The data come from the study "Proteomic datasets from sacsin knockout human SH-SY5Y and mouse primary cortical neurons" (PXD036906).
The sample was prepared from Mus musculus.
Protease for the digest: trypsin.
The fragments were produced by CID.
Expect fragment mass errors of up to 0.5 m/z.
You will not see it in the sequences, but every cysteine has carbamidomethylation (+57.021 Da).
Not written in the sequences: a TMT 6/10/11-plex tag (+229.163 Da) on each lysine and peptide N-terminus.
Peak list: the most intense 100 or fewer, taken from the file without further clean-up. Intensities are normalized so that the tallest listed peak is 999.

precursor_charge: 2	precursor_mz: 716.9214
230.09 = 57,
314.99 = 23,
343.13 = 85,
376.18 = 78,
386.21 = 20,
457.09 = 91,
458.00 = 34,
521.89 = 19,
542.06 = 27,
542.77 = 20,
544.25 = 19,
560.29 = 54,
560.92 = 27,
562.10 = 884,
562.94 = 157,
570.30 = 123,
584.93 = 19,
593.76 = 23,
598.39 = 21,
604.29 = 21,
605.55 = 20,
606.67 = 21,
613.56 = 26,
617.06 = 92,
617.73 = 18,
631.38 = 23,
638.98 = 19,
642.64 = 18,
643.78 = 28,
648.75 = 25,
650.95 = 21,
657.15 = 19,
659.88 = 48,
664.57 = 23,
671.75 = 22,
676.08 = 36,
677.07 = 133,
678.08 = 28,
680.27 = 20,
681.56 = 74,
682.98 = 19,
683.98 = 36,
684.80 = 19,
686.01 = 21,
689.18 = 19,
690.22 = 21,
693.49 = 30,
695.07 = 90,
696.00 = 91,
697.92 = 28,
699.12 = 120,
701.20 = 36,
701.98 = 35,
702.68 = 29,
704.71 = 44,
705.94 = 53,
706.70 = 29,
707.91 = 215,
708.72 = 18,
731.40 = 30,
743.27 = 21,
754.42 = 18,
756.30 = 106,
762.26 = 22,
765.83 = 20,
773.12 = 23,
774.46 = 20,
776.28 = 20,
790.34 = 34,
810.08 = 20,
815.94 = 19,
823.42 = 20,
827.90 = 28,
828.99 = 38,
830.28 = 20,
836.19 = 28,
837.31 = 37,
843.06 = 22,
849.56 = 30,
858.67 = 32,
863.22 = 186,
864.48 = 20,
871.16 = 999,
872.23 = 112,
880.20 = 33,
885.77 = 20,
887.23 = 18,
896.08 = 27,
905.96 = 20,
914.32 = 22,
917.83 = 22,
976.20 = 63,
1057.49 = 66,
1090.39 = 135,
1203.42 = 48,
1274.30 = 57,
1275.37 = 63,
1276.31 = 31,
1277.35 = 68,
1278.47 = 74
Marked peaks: 314.99 a1; 343.13 b1; 376.18 y1; 457.09 b2; 458.00 b2+i; 562.10 y2; 562.94 y2+i; 570.30 b3; 677.07 y3; 678.08 y3+i; 707.91 prec-H2O²⁺; 756.30 b4; 863.22 y4; 871.16 b5; 872.23 b5+i; 1057.49 b6; 1090.39 y6
Likeliest peptide: LNIWDWK
Conf.: secure, 99%
Molecular formula: C64[13C]8H107N13[15N]2O15
Calculated monoisotopic mass: 1431.8280 Da
Mass error: +0.2 ppm
Share of listed intensity explained: 56%
Cleavages seen: 6 of 6
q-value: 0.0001
Protein match: Pre-mRNA-processing factor 17 (Cdc40, Q9DC48)
Location: 532-538
Species: Mus musculus
Measured neutral mass: 1431.828 Da
Residues the ladder does not order: none